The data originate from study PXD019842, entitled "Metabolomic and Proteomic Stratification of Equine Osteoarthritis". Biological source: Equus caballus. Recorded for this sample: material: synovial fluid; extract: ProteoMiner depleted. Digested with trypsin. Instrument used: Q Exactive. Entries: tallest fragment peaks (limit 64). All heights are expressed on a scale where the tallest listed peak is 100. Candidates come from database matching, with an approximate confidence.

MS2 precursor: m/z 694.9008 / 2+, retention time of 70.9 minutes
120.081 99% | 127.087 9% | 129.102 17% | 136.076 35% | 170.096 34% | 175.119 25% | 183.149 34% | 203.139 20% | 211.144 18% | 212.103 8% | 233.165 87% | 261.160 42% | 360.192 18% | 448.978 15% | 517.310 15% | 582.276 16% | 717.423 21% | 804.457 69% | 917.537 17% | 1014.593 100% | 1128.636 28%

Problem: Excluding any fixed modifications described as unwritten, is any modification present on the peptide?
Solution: None.

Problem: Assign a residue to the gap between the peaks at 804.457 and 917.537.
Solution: The interval measures 113.080 and matches leucine or isoleucine (L/I), residue mass 113.084.

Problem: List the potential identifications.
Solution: LFNPLSSLQTLR (0.99)

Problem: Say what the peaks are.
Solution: 1014.593 y9, 120.081 immonium F, 233.165 a2, 804.457 y7, 261.160 b2, 183.149 internal PL-CO, 1128.636 y10, 175.119 y1, 717.423 y6, 211.144 internal PL, 917.537 y8, 517.310 y4, 212.103 internal NP

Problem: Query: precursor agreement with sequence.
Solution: Error in ppm: +3.4 (calculated m/z 694.8985).

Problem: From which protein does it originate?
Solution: Carboxypeptidase N subunit 2 (CPN2, A0A9L0SFU2), residues 231 to 242.

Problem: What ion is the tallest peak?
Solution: The ion observed at m/z 1014.593 is y9. It represents the last 9 residues (PLSSLQTLR), charge 1+.

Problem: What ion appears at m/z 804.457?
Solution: It is y7 at m/z 804.457: the last 7 residues (SSLQTLR), charge 1+.